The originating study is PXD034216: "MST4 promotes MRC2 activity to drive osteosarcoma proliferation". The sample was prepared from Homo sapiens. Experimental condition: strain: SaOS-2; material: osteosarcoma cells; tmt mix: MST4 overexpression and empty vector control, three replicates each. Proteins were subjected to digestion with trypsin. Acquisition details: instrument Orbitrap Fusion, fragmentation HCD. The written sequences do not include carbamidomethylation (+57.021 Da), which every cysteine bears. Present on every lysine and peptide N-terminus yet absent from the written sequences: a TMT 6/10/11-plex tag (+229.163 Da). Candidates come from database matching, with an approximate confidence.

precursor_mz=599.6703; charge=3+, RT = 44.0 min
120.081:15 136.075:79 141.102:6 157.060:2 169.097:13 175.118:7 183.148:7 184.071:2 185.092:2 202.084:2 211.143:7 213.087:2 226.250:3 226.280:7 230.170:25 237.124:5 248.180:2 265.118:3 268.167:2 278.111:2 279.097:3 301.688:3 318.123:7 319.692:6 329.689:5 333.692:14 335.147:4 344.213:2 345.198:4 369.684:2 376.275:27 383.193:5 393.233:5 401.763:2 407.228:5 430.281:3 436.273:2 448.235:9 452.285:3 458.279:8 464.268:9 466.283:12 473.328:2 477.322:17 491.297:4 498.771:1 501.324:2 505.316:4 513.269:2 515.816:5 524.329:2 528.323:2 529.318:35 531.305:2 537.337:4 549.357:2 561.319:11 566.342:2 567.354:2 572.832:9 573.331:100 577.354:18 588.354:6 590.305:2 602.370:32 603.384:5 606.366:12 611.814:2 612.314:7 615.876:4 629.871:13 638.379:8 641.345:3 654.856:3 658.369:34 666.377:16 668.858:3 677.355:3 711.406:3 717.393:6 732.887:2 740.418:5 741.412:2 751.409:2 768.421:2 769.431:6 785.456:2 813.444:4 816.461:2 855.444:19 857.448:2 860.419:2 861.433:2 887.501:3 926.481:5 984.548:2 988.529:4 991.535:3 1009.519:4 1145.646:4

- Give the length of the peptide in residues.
  Peptide length = 12 residues.

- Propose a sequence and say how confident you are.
  DLAHFPAVDPEK - firm, 99%

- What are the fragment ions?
  y(1) at 376.275; y(2) at 505.316; y(3) at 602.370; y(3)²⁺ at 301.688; y(4) at 717.393; y(5) at 816.461; y(6) at 887.501; y(7) at 984.548; b(1) at 345.198; b(2) at 458.279; b(3) at 529.318; b(4) at 666.377; b(4)²⁺ at 333.692; b(5) at 813.444; b(5)²⁺ at 407.228; a(2) at 430.281; a(3) at 501.324; a(4) at 638.379; int PAV at 268.167; int PAVD at 383.193; immonium F at 120.081; intact tag at 230.170